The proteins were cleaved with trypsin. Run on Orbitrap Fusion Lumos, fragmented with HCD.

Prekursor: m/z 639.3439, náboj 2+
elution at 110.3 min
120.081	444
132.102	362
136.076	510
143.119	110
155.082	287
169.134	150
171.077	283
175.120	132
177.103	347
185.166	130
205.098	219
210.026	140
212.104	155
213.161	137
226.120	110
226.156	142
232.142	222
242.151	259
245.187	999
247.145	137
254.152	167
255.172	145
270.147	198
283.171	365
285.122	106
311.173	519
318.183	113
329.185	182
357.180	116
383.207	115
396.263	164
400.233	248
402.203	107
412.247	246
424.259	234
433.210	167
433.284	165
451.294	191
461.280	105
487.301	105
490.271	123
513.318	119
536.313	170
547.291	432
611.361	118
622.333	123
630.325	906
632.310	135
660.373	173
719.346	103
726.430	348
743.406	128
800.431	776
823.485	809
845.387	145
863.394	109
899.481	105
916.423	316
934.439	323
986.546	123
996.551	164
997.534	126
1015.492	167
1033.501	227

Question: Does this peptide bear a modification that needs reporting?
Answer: No, none.

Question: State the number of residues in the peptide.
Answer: 13 residues in total.

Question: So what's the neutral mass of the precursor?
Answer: It is 1276.673 Da, since (m/z − 1.00728) × 2 gives that value.

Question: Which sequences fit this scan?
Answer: GFLDQASGSAVLL
Reliability: 99%
Lower-ranked matches: none close

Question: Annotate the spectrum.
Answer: 120.081 (F immonium), 132.102 (y1), 177.103 (a2), 205.098 (b2), 245.187 (y2), 318.183 (b3), 357.180 (LDQ internal), 433.210 (b4), 632.310 (b6), 719.346 (b7), 845.387 (b9-H2O), 863.394 (b9), 916.423 (b10-H2O), 934.439 (b10), 1015.492 (b11-H2O), 1033.501 (b11)

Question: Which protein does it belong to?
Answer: Collagen alpha-1(VIII) chain (COL8A1, P27658), residues 695 to 707.

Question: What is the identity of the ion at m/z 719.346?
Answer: At m/z 719.346 the ion is b7, which denotes the first 7 residues (GFLDQAS), charge 1+.

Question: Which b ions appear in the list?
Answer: b2, b3, b4, b6, b7, b9, b10 and b11.